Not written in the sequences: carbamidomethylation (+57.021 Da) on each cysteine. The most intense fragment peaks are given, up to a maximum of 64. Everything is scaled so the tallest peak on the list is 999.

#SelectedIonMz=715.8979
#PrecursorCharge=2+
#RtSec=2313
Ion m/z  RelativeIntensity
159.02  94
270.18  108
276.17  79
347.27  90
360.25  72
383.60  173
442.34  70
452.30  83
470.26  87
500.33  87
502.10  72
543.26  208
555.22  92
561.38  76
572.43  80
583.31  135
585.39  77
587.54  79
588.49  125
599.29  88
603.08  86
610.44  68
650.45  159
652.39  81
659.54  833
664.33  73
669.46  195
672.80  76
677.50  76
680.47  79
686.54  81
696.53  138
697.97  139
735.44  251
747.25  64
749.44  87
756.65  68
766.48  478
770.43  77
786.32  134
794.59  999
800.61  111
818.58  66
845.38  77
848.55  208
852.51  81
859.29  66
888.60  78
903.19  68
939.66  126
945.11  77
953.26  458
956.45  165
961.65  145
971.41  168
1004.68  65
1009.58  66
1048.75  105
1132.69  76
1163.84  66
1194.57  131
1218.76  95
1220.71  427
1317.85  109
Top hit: LPGDSLIFQIAEK, near certain, 99%
Chemical formula: C66H107N15O20 | Error: -0.3 ppm | Explained intensity: 35% | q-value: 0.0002 | Observed mass: 1429.781 Da | Residues the ladder does not order: E12-K13
Fragment annotation: 276.17 is y(2) | 347.27 is y(3) | 588.49 is y(5) | 735.44 is y(6) | 848.55 is y(7) | 961.65 is y(8) | 1048.75 is y(9) | 1163.84 is y(10) | 1220.71 is y(11) | 1317.85 is y(12) | 659.54 is y(12) 2+ | 470.26 is b(5) | 583.31 is b(6) | 696.53 is b(7) | 971.41 is b(9) | 650.45 is y(12)-H2O 2+ | 452.30 is b(5)-H2O

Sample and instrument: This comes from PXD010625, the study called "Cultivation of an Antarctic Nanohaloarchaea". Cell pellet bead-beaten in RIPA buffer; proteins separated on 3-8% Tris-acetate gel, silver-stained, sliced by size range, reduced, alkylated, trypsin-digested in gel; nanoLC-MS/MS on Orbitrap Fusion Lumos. Recorded for this sample: run type: fraction series; organism: Candidatus Nanohaloarchaeum antarcticus with Halorubrum lacusprofundi (enrichment co-culture); material: cells (whole cell protein extract); extract: SDS-PAGE gel slice, in-gel trypsin digest; fraction: gel slice 52-95 kDa. The proteins underwent trypsin digestion. Spectra from Orbitrap Fusion Lumos. The fragment scans are low resolution (about ±0.5 m/z).